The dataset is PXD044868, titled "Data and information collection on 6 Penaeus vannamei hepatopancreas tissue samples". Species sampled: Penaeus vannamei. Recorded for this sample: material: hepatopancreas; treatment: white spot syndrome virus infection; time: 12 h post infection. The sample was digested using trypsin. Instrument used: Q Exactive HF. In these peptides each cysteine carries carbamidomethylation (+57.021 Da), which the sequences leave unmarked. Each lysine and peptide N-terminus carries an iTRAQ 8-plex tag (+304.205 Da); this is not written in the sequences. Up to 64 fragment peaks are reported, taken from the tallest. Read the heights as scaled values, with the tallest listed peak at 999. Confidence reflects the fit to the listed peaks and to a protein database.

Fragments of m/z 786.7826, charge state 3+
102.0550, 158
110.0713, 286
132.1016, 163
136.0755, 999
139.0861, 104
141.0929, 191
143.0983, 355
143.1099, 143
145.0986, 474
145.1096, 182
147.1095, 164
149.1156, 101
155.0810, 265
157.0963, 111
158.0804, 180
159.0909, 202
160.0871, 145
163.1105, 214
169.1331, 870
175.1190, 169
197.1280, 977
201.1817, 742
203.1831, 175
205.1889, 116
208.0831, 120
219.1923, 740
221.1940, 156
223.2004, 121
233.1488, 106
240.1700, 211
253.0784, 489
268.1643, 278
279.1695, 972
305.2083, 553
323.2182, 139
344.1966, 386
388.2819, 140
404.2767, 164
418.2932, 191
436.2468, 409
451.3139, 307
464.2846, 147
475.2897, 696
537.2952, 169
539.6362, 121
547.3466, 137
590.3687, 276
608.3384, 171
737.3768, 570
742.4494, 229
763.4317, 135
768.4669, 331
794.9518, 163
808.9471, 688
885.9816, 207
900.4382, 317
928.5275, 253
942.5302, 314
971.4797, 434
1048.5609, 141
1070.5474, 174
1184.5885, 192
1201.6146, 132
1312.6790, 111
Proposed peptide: MTAEYAVNKPGIPVFL
Estimated confidence: high, 99%
Alternative assignments: nothing close
Formula: C96[13C]14H176N24[15N]2O28S
Calculated mass: 2357.3278 Da
Precursor error: -0.8 ppm
Explained intensity: 40%
Bond coverage: 13 of 15
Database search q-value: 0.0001
Taxon: Penaeus vannamei
Measured neutral mass: 2357.326 Da
Order taken from the database: P10-G11, P13-V14
Interpreted peaks: imm Y 136.0755; y2 279.1695; y4 475.2897; b9++ 808.9471; b4 737.3768; b6 971.4797; b1 436.2468; internal-PVF 344.1966; b5 900.4382; b12++ 942.5302; internal-PGI 268.1643; y7 742.4494; b11++ 885.9816; b8 1184.5885; b7 1070.5474; b3 608.3384; b2 537.2952; y1 132.1016; imm E 102.0550; internal-PGIPV 464.2846